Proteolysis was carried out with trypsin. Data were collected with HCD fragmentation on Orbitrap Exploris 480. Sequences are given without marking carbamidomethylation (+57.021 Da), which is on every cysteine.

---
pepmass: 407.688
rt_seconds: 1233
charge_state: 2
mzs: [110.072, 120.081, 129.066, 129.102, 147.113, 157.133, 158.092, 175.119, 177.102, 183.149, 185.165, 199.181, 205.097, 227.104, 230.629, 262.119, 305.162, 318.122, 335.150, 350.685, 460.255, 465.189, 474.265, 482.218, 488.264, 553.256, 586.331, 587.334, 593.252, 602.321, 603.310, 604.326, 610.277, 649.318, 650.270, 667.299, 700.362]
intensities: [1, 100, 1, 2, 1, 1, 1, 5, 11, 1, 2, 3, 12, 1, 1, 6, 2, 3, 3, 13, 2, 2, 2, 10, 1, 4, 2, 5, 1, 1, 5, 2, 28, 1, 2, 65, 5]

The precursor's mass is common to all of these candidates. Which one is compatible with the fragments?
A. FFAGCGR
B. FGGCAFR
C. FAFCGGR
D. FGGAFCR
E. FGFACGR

Select D (FGGAFCR). Totals of matched b and y ions: 2 for A, 6 for B, 2 for C, 8 for D and 4 for E.

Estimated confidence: confident
Explained peaks: imm(F) = 120.081, int. GA = 129.066, y1-NH3 = 158.092, y1 = 175.119, a2 = 177.102, b2 = 205.097, b3 = 262.119, y2-NH3 = 318.122, y2 = 335.150, y3-NH3 = 465.189, y3 = 482.218, y4 = 553.256, y5-NH3 = 593.252, y5 = 610.277, y6-NH3 = 650.270, y6 = 667.299